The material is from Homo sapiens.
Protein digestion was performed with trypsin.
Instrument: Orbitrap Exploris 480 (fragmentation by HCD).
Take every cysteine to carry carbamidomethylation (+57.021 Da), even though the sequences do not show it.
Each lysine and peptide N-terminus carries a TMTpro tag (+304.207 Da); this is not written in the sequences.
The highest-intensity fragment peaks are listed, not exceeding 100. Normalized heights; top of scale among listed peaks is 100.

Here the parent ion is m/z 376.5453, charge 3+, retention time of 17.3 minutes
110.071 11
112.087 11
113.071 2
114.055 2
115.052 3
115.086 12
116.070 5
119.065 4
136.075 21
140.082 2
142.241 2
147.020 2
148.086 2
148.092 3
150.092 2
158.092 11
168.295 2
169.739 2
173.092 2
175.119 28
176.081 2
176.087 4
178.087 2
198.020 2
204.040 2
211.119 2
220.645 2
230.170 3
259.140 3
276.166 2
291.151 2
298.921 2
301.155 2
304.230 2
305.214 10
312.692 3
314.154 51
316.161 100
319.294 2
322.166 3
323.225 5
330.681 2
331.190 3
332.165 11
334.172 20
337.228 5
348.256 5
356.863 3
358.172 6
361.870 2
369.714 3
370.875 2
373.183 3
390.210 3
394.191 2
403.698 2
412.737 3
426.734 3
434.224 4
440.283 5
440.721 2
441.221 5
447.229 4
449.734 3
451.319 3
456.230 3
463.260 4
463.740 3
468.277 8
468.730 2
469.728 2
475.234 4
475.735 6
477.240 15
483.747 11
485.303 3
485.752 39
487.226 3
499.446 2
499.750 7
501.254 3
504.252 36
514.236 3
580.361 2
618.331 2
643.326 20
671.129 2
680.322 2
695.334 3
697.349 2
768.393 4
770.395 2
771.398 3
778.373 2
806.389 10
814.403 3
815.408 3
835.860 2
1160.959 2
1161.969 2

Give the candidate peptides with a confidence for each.
YRGGNTR (0.99)

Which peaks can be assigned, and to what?
112.087	immonium R-NH3
136.075	immonium Y
158.092	y1-NH3
175.119	y1
259.140	y2-NH3
276.166	y2
305.214	intact tag
312.692	b2(2+)
322.166	y6-NH3(2+)
330.681	y6(2+)
369.714	b4(2+)
373.183	y3-NH3
390.210	y3
426.734	b5(2+)
440.283	a1
447.229	y4
468.277	b1
487.226	y5-NH3
504.252	y5
643.326	y6-NH3

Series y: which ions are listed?
y1, y2, y3, y4, y5 and y6.

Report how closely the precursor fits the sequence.
Calculated m/z 376.5462 implies an error of -2.4 ppm.